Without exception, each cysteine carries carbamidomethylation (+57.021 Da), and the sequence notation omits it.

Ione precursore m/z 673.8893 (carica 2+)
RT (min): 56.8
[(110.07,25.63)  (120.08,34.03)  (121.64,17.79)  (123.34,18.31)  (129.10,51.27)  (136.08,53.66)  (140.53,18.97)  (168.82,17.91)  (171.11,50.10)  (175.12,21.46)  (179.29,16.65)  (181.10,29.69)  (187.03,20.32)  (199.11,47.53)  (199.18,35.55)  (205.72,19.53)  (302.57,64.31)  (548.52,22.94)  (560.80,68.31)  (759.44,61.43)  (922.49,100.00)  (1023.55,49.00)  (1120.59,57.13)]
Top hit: LLPTYSSSPLLR
Assignment confidence: 90%
Modifications: none
Monoisotopic mass: 1345.7606 Da
Error: +2.6 ppm
Cleavages seen: 5 of 11
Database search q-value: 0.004
Protein match: Metal-dependent protein hydrolase (ASPBRDRAFT_121786, A0A1L9URD7)
Position in protein: 45-56
Stretches of unproven order: S6-L11
Peak labels: 136.08 immonium Y | 171.11 int PT-CO | 175.12 y1 | 181.10 int PT-H2O | 199.11 int PT | 199.18 a2 | 560.80 y10^2+ | 759.44 y7 | 922.49 y8 | 1023.55 y9 | 1120.59 y10

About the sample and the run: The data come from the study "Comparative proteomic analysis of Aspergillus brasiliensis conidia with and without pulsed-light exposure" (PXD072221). Organism of origin: Aspergillus brasiliensis CBS 101740. Sample details: strain: CBS 101740; material: conidia; treatment: pulsed light; dose: 1.24 J/cm2. Proteolytic enzyme: trypsin. Recorded on Q Exactive HF.